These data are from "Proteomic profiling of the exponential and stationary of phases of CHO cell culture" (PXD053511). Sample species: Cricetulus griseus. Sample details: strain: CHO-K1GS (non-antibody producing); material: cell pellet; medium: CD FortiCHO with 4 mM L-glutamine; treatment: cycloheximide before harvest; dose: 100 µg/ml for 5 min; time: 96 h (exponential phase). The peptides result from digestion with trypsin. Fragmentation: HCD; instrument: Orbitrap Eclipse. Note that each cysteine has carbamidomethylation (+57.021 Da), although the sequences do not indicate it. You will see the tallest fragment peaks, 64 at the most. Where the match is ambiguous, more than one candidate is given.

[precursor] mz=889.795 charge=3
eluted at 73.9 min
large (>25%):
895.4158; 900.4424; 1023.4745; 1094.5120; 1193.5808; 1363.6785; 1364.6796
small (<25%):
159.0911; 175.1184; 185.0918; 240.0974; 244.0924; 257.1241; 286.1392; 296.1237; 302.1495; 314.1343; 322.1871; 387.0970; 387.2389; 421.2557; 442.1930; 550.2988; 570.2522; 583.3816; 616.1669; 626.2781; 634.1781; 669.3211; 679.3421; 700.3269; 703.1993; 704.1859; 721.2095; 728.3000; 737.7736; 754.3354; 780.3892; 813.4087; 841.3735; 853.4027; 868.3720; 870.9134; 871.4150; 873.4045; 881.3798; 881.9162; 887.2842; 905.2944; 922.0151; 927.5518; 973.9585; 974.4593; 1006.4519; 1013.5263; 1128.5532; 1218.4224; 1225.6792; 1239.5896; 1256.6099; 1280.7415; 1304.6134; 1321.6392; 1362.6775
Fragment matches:
- 700.33: y6+
- 813.41: y7+
- 900.44: y8+
- 1013.53: y9+
- 1128.55: y10+
- 1256.61: y11+
- 870.91: y15++
- 583.38: b5+
- 927.55: b9+
- 1225.68: b12+
- 1239.59: y11-NH3+
- 159.09: W immonium
- 871.42: y15++ iso1
Candidate: IKEVLGSSLPSNWQDISLDDSHVK (prob. 90%)
Theoretical neutral mass: 2666.3552 Da; Bonds covered: 9 of 23; Neutral mass: 2666.363 Da; Residues whose order the peaks leave open: I1-L5, G6-L9, P10-N12, D19-K24
Another precursor seems to contribute: QDCDDSPSPSEQQVAQDTEEVFR, 3+, precursor 889.71. Ions: y1+ 175.12, b2+ 244.09, y2+ 322.19, y3+ 421.26, y4+ 550.30, b5+ 634.18, y5+ 679.34, b6+ 721.21, y6+ 780.39, y7+ 895.42, b8+ 905.29, y8+ 1023.47, y9+ 1094.51, y10+ 1193.58, b11+ 1218.42, y11+ 1321.64